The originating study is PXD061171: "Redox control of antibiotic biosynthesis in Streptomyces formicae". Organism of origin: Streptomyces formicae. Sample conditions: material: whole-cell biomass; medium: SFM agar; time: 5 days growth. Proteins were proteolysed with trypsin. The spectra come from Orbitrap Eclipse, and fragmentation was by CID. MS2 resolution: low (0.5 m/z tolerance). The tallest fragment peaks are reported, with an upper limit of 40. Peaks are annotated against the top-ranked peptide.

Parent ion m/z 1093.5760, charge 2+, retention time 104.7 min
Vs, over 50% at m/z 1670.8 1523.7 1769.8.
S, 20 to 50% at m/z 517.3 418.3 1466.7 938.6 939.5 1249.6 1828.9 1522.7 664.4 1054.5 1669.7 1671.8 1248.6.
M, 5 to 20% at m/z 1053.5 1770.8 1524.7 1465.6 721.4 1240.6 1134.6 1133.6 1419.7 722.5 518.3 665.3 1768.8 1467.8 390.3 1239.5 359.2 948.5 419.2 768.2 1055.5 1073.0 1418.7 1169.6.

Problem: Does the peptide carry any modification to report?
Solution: Yes. Modification entry: a TMTpro tag on the N-terminus.

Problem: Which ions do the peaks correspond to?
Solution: 359.2 y3 +ALR, 768.2 y6 +FFD, 938.6 y8 +AV, 1053.5 y9 +D, 1239.5 y11 +AD, 1465.6 y13 +PE, 1522.7 y14 +G, 1669.7 y15 +F, 1768.8 y16 +V, 418.3 b1 +[TMTpro]-L, 517.3 b2 +V, 664.4 b3 +F, 721.4 b4 +G, 1133.6 b8, 1248.6 b9 +D, 1418.7 b11 +AV, 390.3 a1, 419.2 b1 isotope, 518.3 b2 isotope, 665.3 b3 isotope

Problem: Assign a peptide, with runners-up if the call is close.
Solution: {"[TMTpro]-LVFGPEADDAVFFDALR": "99%"}

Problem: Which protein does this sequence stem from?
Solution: N-acetyltransferase domain-containing protein (KY5_8120c, A0A291QNG0), residues 147 to 163.